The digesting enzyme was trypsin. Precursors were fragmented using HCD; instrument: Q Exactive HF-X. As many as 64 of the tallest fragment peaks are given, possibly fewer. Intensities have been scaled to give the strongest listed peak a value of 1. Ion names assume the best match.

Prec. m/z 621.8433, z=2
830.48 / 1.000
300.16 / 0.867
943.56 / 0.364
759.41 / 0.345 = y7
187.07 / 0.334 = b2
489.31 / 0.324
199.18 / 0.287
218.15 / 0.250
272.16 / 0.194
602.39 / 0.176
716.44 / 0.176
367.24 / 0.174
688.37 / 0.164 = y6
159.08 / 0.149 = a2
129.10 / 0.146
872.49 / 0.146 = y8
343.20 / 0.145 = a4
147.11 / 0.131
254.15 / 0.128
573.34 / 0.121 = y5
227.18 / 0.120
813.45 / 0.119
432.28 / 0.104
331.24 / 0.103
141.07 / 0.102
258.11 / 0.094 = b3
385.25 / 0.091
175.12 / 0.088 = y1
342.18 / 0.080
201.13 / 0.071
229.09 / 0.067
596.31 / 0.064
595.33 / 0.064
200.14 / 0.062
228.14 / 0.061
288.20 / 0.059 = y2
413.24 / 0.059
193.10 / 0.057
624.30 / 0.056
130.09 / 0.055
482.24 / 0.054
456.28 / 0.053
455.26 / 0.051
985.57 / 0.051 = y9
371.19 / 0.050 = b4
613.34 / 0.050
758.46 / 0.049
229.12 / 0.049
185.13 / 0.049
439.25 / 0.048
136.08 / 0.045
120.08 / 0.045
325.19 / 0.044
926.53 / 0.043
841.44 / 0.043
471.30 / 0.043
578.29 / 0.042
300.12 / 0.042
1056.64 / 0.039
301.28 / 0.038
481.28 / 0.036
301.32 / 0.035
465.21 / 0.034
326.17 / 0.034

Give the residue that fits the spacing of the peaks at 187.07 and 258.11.
A residue mass of 71.04, that of alanine (A), matches the observed gap of 71.04.

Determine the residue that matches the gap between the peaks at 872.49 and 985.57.
The residue matching the gap of 113.08 is leucine or isoleucine (L/I), residue mass 113.08.

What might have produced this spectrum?
AN(deam)ALLAN(deam)GVELR (99%)

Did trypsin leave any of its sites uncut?
Missed cleavages: none.